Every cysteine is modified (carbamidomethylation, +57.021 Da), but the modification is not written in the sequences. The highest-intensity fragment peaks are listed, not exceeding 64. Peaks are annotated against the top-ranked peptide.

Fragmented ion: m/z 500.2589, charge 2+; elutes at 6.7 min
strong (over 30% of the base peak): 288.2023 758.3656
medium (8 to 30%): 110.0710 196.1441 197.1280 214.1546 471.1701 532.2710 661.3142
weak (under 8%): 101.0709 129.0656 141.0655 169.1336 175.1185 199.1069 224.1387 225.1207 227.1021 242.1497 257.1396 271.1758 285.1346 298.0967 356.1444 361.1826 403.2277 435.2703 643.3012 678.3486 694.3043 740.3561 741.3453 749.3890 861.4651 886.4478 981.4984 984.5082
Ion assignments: 101.0709 a1, 175.1185 y1, 199.1069 internal PE-CO, 214.1546 a2, 224.1387 b2-H2O, 225.1207 b2-NH3, 227.1021 internal PE, 242.1497 b2, 271.1758 y2-NH3, 288.2023 y2, 356.1444 internal PEE, 403.2277 y3, 471.1701 internal PEED, 532.2710 y4, 643.3012 y5-H2O, 661.3142 y5, 694.3043 b6-H2O, 740.3561 y6-H2O, 741.3453 y6-NH3, 758.3656 y6
Peptide: QLPEEDLR - 99%
Modified residues: none
Formula: C42H70N12O16
Monoisotopic mass: 998.5033 Da
Bonds covered: 6 of 7
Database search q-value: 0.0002
Order taken from the database: Q1-L2

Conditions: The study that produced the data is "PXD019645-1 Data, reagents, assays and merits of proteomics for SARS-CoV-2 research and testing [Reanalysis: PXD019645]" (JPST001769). Peptides were generated by digestion with trypsin. The instrument in this experiment was Orbitrap Fusion Lumos.